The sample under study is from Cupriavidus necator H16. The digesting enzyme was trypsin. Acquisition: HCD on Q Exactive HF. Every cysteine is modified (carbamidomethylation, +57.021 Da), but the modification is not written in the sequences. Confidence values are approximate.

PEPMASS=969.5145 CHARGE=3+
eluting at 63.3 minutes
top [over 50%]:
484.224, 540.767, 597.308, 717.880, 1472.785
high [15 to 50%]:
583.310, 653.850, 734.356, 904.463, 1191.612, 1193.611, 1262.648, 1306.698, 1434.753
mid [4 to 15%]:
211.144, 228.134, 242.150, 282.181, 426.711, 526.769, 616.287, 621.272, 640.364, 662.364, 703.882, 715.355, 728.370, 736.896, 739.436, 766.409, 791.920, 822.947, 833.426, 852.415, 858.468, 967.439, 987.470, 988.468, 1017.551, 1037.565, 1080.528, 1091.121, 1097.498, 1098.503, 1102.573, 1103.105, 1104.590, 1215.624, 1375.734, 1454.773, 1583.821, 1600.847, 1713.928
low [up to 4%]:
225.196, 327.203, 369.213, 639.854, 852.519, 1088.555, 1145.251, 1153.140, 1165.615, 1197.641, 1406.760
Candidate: RCGLEVHDLILQPLASSLAVLTEDEK [secure, 99%]
PTMs: only the fixed ones | Calculated mass: 2905.5219 Da | Share of listed intensity explained: 82% | Cleavages seen: 16 of 25 | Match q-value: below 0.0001 | Source protein: Cell division protein FtsA (ftsA, Q0K6M8) | Location: 176-201 | Species: Cupriavidus necator | Precursor neutral mass: 2905.522 Da | Stretches of unproven order: R1-E5, T22-K26
Fragment matches:
* 211.144 = internal PL
* 242.150 = internal LQ
* 282.181 = internal PLA
* 369.213 = internal PLAS
* 426.711 = b7 2+
* 484.224 = b8 2+
* 540.767 = b9 2+
* 597.308 = b10 2+
* 616.287 = b5
* 621.272 = y5
* 653.850 = b11 2+
* 715.355 = b6
* 717.880 = b12 2+
* 734.356 = y6
* 736.896 = y14 2+
* 766.409 = b13 2+
* 791.920 = y15-H2O 2+
* 822.947 = b14 2+
* 833.426 = y7
* 852.415 = b7
* 858.468 = b15 2+
* 904.463 = y8
* 967.439 = b8
* 1017.551 = y9
* 1037.565 = b19 2+
* 1080.528 = b9
* 1165.615 = a10
* 1191.612 = y11
* 1193.611 = b10
* 1262.648 = y12
* 1306.698 = b11
* 1375.734 = y13
* 1406.760 = a12
* 1434.753 = b12
* 1454.773 = y14-H2O
* 1472.785 = y14
* 1583.821 = y15-NH3
* 1600.847 = y15
* 1713.928 = y16